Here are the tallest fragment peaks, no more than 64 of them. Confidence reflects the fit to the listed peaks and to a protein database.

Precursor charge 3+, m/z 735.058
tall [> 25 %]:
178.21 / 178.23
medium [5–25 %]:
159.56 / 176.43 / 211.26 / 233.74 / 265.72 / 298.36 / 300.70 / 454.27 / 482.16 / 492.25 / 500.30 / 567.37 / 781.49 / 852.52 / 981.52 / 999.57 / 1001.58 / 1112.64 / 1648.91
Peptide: QNSFVAEAMLLM[+15.9949]ATILHLGK (confidence 85%)
Monoisotopic mass: 2202.1541 Da
Intensity explained: 20%
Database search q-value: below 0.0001
Source protein: Coatomer subunit beta (COPB1, P53618)
Species: Homo sapiens
Precursor neutral mass: 2202.152 Da
Residues the ladder does not order: Q1-L10, T14-I15, H17-K20
Explained peaks: 454.27 is y4 | 567.37 is y5 | 781.49 is y7 | 852.52 is y8 | 999.57 is y9 | 1112.64 is y10

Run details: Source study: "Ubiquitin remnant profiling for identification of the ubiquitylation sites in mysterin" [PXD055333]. The sample was taken from Homo sapiens. Proteolysis: trypsin. MS2 spectra: HCD, acquired on Orbitrap Fusion Lumos.